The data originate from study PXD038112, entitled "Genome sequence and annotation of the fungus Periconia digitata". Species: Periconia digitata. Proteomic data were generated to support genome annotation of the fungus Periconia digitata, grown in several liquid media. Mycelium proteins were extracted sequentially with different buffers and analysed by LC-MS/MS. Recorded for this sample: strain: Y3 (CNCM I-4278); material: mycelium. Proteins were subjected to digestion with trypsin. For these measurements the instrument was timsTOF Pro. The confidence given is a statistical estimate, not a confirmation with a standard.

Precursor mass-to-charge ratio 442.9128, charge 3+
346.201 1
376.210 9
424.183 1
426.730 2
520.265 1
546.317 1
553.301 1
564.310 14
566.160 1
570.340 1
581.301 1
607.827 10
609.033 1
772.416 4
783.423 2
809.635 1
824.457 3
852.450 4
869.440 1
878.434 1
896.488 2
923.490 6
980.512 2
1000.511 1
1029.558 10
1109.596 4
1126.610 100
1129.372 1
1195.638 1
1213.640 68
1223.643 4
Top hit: ISPTRPELSAAGK (confidence 0.80)
Fragment matches:
y4 346.201
y6 546.317
y8 772.416
y10 1029.558
y11 1126.610
y11³⁺ 376.210
y12 1213.640
y12-H2O 1195.638
b11-H2O²⁺ 553.301
int PTRPE 581.301